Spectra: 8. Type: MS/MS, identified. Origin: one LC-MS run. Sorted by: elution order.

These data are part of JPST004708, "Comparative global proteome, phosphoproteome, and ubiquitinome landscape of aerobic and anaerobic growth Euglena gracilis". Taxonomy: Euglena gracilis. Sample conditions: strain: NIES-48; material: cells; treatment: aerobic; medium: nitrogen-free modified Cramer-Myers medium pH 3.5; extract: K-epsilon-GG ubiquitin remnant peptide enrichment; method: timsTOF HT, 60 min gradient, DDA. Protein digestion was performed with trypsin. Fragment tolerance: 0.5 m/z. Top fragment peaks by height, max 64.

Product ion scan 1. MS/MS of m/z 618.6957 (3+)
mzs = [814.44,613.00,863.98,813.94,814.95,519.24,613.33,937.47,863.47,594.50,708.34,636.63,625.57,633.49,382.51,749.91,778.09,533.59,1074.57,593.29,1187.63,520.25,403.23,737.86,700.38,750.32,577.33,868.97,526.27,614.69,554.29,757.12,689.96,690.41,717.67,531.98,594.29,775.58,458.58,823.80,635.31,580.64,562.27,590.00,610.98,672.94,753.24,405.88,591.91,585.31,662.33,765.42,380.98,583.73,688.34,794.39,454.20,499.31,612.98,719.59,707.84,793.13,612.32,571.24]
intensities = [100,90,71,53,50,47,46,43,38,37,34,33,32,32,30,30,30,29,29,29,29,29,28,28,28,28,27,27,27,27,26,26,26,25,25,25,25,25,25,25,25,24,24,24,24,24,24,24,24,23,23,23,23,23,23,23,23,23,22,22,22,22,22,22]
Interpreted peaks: 403.23 b8++; 526.27 y8++; 531.98 b10-H2O++; 594.50 y9++; 613.00 p-H2O+++; 700.38 y11++; 749.91 y12++; 814.44 y14++; 863.98 y15++; 937.47 y7; 1187.63 y9
First choice: KVGAVLVHLYRPWSTK [90%]
Theoretical neutral mass: 1853.0676 Da; Bond coverage: 7 of 15; Protein match: Pyruvate dehydrogenase [NADP(+)], mitochondrial (PNO, Q94IN5); Residues whose order the peaks leave open: G3-A4, L6-V7, Y10-K16

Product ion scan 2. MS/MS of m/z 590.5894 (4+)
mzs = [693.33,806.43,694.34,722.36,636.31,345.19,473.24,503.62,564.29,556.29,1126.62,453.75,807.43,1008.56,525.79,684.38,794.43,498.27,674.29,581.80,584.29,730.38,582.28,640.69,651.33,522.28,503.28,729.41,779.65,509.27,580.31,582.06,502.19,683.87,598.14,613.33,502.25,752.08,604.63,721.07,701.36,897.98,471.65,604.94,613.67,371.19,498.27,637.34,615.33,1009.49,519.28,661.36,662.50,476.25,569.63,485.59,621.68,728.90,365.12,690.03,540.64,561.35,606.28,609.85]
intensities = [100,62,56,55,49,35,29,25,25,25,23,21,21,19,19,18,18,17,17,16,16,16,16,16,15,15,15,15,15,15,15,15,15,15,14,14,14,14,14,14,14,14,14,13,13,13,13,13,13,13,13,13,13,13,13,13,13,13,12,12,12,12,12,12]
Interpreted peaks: 345.19 y3; 473.24 y5; 498.27 b9++; 613.33 b11++; 636.31 y6; 637.34 y6 isotope; 651.33 b6-NH3; 693.33 y7; 694.34 y7 isotope; 806.43 y8; 807.43 y8 isotope; 1008.56 b19++; 1126.62 b10
First choice: AEKNKPTLIMVKTVIGYGAPTK [90%]
Theoretical neutral mass: 2358.3345 Da; Bond coverage: 8 of 21; Residues whose order the peaks leave open: A1-I9, K12-V14, G18-A19, P20-K22

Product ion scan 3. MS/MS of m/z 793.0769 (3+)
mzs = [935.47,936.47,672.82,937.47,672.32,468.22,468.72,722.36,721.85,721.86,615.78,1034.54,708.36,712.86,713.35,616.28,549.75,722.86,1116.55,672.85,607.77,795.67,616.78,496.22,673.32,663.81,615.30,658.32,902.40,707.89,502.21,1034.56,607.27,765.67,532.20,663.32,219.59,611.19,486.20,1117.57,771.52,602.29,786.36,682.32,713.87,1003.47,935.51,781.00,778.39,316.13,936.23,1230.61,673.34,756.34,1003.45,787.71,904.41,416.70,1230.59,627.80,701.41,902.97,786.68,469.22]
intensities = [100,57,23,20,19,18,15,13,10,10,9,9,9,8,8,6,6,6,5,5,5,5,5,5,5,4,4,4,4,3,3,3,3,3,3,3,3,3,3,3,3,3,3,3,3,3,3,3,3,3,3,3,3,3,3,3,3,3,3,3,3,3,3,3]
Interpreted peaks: 468.22 y9++; 496.22 y4; 615.78 b11++; 672.82 b12++; 682.32 y6; 722.36 b13++; 902.40 b8; 935.47 y9; 1003.47 b9; 1034.54 y10; 1116.55 b10; 1117.57 b10 isotope; 1230.61 b11
First choice: GK[GG]SEDSLATLNLVPGVSVYGEK [90%]
Theoretical neutral mass: 2376.2173 Da; Bond coverage: 8 of 21; Residues whose order the peaks leave open: G1-A8, P14-V16, S17-V18, Y19-K22

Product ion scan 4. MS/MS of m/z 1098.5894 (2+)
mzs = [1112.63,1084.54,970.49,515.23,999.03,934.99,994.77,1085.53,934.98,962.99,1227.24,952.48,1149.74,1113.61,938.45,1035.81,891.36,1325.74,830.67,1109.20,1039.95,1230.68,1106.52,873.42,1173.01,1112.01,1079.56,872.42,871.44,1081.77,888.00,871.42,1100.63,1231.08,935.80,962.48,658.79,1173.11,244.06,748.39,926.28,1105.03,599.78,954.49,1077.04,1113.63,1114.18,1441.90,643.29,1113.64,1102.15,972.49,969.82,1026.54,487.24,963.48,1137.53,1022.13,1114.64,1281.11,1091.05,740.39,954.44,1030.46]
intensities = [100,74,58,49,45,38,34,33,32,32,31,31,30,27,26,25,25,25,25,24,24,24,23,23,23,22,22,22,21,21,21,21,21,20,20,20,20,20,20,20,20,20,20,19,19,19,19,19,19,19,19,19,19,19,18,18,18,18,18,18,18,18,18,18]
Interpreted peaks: 244.06 a3; 487.24 a5; 515.23 b5; 643.29 b6; 748.39 y8; 871.44 b8; 934.99 y18++; 952.48 b9-H2O; 962.99 y19++; 970.49 b9; 999.03 y20++; 1084.54 b10; 1085.53 b10 isotope; 1112.63 y12; 1113.61 y12 isotope; 1325.74 y14
First choice: SLAGWQLDVNPGPIAGSSLVSK [90%]
Theoretical neutral mass: 2195.1586 Da; Bond coverage: 9 of 21; Protein match: 60S large subunit ribosomal protein eL14 (A0A7L5NVK4); Residues whose order the peaks leave open: S1-L2, L7-D8, P11-I14, A15-K22

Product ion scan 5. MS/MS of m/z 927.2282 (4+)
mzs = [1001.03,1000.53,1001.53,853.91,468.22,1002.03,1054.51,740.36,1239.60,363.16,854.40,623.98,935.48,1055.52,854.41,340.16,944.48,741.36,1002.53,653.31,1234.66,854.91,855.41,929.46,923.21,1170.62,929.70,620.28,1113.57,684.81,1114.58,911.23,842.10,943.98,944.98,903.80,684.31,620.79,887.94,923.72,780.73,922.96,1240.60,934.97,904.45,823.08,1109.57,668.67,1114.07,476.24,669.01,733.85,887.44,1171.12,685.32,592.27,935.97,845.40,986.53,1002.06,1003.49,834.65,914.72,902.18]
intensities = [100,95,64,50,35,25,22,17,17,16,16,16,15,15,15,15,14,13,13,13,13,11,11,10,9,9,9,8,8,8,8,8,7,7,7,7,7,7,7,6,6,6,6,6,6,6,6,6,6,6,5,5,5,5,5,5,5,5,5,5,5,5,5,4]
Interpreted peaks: 363.16 y3; 476.24 y4; 620.28 y11++; 684.31 y12++; 740.36 y6; 853.91 y15++; 887.44 b17++; 935.48 b18-NH3++ or b18-H2O++; 944.48 b18++; 1001.03 b19++; 1054.51 y9; 1055.52 y9 isotope; 1113.57 b21++; 1170.62 b22++; 1239.60 y11; 1240.60 y11 isotope
First choice: SSEVFHSRLAM[Oxidation]LGVVGSLIPELQGQGAWYTLSEK [90%]
Theoretical neutral mass: 3704.8872 Da; Bond coverage: 10 of 33; Residues whose order the peaks leave open: S1-S17, P20-E21, G24-Q25, G26-W28, Y29-T30, S32-K34

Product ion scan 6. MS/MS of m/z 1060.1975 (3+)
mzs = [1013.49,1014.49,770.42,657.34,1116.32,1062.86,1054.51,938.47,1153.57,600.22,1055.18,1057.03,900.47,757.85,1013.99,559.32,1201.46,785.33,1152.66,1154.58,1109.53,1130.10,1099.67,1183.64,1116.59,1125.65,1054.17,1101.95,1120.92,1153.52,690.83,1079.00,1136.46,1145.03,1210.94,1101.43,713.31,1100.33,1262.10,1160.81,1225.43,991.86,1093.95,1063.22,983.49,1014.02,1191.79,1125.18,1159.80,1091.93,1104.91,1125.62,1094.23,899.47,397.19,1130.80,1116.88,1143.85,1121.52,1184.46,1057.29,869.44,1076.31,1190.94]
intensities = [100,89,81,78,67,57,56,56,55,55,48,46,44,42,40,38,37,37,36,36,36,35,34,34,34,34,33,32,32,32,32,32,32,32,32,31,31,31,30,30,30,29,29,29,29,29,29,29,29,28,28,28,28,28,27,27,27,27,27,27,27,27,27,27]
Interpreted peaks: 397.19 b4; 559.32 y5; 657.34 b6; 757.85 b14++; 770.42 b7; 869.44 y16++; 899.47 b8; 938.47 y8; 1013.49 b19++; 1054.51 p-H2O+++; 1055.18 y19++; 1057.03 b20++; 1120.92 b21++; 1153.57 y10; 1154.58 y10 isotope; 1262.10 y23++
First choice: LAPDFILEGNWDAALGDNLSKDTYDLIAK [90%]
Theoretical neutral mass: 3177.5870 Da; Bond coverage: 11 of 28; Protein match: Porin-like protein (Q9FPM7); Residues whose order the peaks leave open: L1-D4, F5-I6, G9-N10, W11-A13, L15-L19, D22-Y24, D25-K29

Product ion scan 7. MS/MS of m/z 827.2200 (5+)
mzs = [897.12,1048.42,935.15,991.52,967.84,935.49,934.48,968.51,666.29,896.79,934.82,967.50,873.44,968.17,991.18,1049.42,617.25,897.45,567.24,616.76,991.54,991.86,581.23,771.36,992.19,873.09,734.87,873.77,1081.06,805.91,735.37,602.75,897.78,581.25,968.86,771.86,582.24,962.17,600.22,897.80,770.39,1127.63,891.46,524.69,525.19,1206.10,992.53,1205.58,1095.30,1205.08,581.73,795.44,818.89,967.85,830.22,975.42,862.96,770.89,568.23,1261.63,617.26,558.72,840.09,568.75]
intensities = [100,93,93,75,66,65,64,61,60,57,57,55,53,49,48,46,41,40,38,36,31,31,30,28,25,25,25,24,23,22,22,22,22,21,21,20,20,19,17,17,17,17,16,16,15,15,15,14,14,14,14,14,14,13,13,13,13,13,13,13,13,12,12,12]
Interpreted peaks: 581.25 b10++; 616.76 b11++; 666.29 b12++; 795.44 y7; 873.44 y24+++; 897.12 y25+++; 934.48 b8; 934.82 y26+++; 967.84 y27+++; 991.52 y28+++; 1048.42 b9; 1049.42 b9 isotope; 1081.06 y20++; 1205.58 b22++; 1261.63 b23++
First choice: WDAHYGFGNIAVIATNIEHEAVLAAITDSAWVARAHNK [90%]
Theoretical neutral mass: 4131.0715 Da; Bond coverage: 11 of 37; Protein match: Ubiquinol-cytochrome-c reductase complex core protein 2, mitochondrial (P43265); Residues whose order the peaks leave open: W1-G8, T15-E18, H19-V22, A24-W31, V32-K38

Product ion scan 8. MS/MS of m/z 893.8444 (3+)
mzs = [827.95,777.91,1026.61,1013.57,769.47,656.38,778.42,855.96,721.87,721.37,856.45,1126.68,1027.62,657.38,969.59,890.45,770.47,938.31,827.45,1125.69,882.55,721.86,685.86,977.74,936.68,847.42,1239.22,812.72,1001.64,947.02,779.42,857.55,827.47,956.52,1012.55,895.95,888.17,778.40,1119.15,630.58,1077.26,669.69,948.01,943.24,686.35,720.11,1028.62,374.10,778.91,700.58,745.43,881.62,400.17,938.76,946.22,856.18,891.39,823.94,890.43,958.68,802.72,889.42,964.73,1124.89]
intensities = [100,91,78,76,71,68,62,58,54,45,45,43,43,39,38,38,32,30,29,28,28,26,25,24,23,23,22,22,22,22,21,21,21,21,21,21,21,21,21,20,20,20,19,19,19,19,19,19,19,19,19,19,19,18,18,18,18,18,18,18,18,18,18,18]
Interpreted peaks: 656.38 y6; 685.86 b12++; 721.87 b13++; 769.47 y7; 778.42 b14++; 827.95 b15++; 855.96 b16++; 882.55 y8; 888.17 p-H2O+++; 890.45 b17-H2O++; 956.52 b18++; 969.59 y9; 1012.55 b19++; 1026.61 y10; 1027.62 y10 isotope; 1125.69 y11; 1126.68 b10
First choice: VSEVFHARLSMLAIVGSILPELLGK [90%]
Theoretical neutral mass: 2678.5193 Da; Bond coverage: 9 of 24; Protein match: Chloroplast light-harvesting complex I protein (Lhca5, A8HPC6); Residues whose order the peaks leave open: V1-S10, M11-L12, P20-K25